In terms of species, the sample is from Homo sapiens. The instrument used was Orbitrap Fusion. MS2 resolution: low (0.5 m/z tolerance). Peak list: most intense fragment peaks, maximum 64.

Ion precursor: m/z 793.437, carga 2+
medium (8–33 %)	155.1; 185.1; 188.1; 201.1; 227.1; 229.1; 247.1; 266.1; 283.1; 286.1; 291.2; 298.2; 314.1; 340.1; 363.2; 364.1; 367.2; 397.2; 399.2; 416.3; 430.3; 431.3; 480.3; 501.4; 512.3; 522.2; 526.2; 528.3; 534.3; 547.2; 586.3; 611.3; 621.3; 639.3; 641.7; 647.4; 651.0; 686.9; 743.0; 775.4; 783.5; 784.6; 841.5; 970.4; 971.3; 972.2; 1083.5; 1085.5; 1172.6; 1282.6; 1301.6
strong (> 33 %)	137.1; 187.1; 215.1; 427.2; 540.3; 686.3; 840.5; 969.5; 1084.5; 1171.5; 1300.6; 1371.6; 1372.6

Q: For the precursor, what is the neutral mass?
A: The calculation (m/z − 1.00728) × 2 returns 1584.859 Da.

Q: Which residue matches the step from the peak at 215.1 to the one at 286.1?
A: Gap: 71.0 | Match: alanine (A) | Residue mass: 71.0

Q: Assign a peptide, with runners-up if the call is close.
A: TLAESDEGK(+8)LHVLR(+10), 99%

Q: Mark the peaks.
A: 185.1 y1; 187.1 a2; 215.1 b2; 286.1 b3; 298.2 y2; 397.2 y3; 534.3 y4; 586.3 y10^2+ or b11-H2O^2+; 647.4 y5; 651.0 y11^2+; 686.3 y12^2+; 743.0 y13^2+; 783.5 y6; 784.6 p-H2O^2+; 840.5 y7; 841.5 y7 iso1; 969.5 y8; 970.4 y8 iso1; 1084.5 y9; 1085.5 y9 iso1; 1171.5 y10; 1172.6 y10 iso1; 1282.6 y11-H2O; 1300.6 y11; 1301.6 y11 iso1; 1371.6 y12; 1372.6 y12 iso1

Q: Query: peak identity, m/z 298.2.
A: m/z 298.2 is y2: the last 2 residues (LR), charge 1+.